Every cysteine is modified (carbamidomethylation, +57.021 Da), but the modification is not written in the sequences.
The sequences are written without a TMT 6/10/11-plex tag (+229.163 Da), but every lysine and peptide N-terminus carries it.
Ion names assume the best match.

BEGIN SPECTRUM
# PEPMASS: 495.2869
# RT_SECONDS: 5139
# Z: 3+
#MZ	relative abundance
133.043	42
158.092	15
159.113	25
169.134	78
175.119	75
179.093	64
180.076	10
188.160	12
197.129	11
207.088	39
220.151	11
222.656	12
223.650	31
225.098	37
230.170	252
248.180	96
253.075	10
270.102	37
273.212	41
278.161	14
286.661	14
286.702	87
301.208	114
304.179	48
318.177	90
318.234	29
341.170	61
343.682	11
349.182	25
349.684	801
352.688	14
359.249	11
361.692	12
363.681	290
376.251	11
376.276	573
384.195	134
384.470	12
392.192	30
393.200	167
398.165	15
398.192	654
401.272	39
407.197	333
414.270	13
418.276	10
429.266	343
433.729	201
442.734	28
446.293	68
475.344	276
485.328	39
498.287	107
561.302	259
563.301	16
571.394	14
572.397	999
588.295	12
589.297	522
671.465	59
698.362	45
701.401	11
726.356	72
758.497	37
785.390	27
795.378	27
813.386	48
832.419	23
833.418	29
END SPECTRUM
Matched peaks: 376.276 -> y1, 475.344 -> y2, 572.397 -> y3, 286.702 -> y3++, 671.465 -> y4, 758.497 -> y5, 301.208 -> b1, 429.266 -> b2, 589.297 -> b3, 726.356 -> b4, 363.681 -> b4++, 813.386 -> b5, 407.197 -> b5++, 359.249 -> y1-NH3, 795.378 -> b5-H2O, 398.192 -> b5-H2O++, 273.212 -> a1, 401.272 -> a2, 561.302 -> a3, 698.362 -> a4, 785.390 -> a5, 169.134 -> VP-CO internal, 197.129 -> VP internal, 207.088 -> HS-H2O internal, 225.098 -> HS internal, 133.043 -> imm(C(cam)), 230.170 -> tag ion
Proposed sequence: AQCHSVPVK (confidence 0.99)
Calculated mass: 1482.8383 Da; Matched intensity: 68%; Backbone bonds with an ion: 8 of 8; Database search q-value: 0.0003; Source protein: Tissue-type plasminogen activator (PLAT, P00750); Position in protein: 76-84

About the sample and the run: Sample organism: Homo sapiens. Sample conditions: material: lung tissue; clinical group: never-smoker lung adenocarcinoma without EGFR or ALK alteration; extract: tryptic peptides, high-pH reversed-phase fraction, global proteome; fraction: 22. The proteins underwent trypsin digestion. The instrument in this experiment was Q Exactive; ions were fragmented by HCD.